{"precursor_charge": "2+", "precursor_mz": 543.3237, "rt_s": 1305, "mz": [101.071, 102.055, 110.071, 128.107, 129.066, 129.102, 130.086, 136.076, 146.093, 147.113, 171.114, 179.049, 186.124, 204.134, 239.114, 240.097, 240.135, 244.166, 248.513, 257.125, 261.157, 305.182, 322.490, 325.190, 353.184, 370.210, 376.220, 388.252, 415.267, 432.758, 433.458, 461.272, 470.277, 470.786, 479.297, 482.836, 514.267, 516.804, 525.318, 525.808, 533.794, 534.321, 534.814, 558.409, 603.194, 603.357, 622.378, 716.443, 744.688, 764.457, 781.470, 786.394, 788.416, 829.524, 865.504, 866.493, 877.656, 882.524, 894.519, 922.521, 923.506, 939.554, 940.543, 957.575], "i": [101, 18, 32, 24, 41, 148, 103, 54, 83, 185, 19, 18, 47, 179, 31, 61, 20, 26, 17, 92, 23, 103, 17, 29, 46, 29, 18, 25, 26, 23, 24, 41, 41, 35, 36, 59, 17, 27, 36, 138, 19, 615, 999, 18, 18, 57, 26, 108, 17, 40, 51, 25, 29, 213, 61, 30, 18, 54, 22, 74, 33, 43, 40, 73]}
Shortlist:
1) QQLLRAATGK, 99%
Monoisotopic mass: 1084.6353 Da
Bond coverage: 8 of 9
Protein: Structural maintenance of chromosomes protein 3 (SMC3, Q9UQE7)
Observed mass: 1084.633 Da
Peak labels: p-NH3^2 at 534.814, p-H2O^2 at 534.321, y8 at 829.524, y1 at 147.113, y2 at 204.134, y1-H2O at 129.102, y7 at 716.443, y3 at 305.182, y1-NH3 at 130.086, a1 at 101.071, b2 at 257.125, b9-NH3 at 922.521, y9 at 957.575, b2-NH3 at 240.097, y6 at 603.357, b8 at 882.524, b7 at 781.470, y2-H2O at 186.124, b3-NH3 at 353.184, b9^2 at 470.277, b9-H2O^2 at 461.272, y9^2 at 479.297, y9-NH3^2 at 470.786, b2-H2O at 239.114, b3 at 370.210, y8^2 at 415.267, b8-H2O^2 at 432.758, y4 at 376.220

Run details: The sample is from Homo sapiens. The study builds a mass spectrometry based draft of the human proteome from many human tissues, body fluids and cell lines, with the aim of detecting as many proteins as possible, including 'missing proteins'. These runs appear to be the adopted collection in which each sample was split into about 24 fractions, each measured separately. Digestion was done with trypsin. Fragmentation by HCD.